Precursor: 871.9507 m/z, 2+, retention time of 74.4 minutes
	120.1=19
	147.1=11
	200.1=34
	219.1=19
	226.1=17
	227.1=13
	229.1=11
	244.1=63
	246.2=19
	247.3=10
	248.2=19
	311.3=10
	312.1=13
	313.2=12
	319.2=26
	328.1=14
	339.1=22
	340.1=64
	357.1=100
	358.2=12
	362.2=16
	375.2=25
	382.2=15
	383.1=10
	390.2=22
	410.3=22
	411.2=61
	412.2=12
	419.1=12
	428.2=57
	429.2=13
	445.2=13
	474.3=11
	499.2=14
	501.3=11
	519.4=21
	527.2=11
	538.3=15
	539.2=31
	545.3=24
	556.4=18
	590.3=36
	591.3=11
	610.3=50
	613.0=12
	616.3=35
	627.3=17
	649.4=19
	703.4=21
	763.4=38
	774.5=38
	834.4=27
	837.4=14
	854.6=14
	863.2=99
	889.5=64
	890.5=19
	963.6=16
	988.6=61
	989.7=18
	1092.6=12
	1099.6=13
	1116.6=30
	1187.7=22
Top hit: QDLAQAQVDALAEAATK
Est. probability: 99%
Alternatives: none in contention
PTMs: none; Molecular formula: C73H123N21O28; Calculated mass: 1741.8846 Da; Precursor error: +1.3 ppm; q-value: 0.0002; Precursor neutral mass: 1741.887 Da
Assignments: {"357.1": "b3", "863.2": "precursor-H2O++", "340.1": "b3-NH3", "889.5": "y9", "244.1": "b2", "411.2": "b4-NH3", "988.6": "y10", "428.2": "b4", "610.3": "b6-NH3", "774.5": "y8", "590.3": "y6", "539.2": "b5-NH3", "1116.6": "y11", "319.2": "y3", "390.2": "y4", "410.3": "b4-H2O", "339.1": "b3-H2O", "1187.7": "y12", "519.4": "y5", "703.4": "y7", "890.5": "y9 M+1", "248.2": "y2", "556.4": "b5", "989.7": "y10 M+1", "627.3": "b6", "226.1": "b2-H2O", "538.3": "b5-H2O", "854.6": "b8", "837.4": "b8-NH3", "1099.6": "y11-NH3", "429.2": "b4 M+1", "445.2": "y9++", "358.2": "b3 M+1", "412.2": "b4-NH3 M+1", "147.1": "y1", "591.3": "y6 M+1", "501.3": "y5-H2O"}

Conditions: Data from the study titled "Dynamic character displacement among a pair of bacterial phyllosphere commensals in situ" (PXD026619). Species listed for the study: Rhizobium sp. Leaf68 and Sphingomonas sp. Leaf257. Digestion of the proteins employed trypsin. How were the spectra acquired? On Orbitrap Fusion, using HCD. Fragment masses are of low resolution, good to about 0.5 m/z.